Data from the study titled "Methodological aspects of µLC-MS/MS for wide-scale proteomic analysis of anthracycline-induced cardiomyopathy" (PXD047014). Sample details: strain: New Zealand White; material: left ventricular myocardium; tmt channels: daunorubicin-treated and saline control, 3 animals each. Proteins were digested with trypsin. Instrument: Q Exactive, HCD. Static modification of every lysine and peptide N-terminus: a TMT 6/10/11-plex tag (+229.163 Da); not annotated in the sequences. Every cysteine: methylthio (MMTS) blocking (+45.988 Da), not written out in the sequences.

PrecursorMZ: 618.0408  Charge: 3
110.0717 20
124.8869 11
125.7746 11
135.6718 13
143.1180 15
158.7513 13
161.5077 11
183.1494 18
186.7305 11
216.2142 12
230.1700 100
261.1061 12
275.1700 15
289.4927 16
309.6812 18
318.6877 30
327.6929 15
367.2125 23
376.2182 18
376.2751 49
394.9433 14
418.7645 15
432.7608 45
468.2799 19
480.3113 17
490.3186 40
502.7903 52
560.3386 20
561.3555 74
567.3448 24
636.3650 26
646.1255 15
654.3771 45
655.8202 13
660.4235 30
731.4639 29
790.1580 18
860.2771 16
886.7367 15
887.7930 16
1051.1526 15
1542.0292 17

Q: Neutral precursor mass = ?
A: It is 1851.101 Da, since (m/z − 1.00728) × 3 gives that value.

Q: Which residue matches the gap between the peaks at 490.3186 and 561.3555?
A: Observed 71.0369, residue mass 71.0371, matched to alanine (A).

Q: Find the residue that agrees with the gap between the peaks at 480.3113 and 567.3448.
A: Observed 87.0335, residue mass 87.0320, matched to serine (S).

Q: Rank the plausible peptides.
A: {"HLSSPLASVAVANK": "99%"}

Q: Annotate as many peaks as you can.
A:
110.0717 immonium H
230.1700 whole tag
275.1700 b3-H2O++
318.6877 b4-H2O++
327.6929 b4++
367.2125 b5-H2O++
376.2182 b5++
376.2751 y1+
432.7608 b6++
468.2799 b7++
480.3113 b2+
490.3186 y2+
502.7903 b8-H2O++
561.3555 y3+
567.3448 b3+
636.3650 b4-H2O+
654.3771 b4+
660.4235 y4+
731.4639 y5+

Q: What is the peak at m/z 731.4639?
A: m/z 731.4639 = y5+; the last 5 residues (AVANK), charge 1+.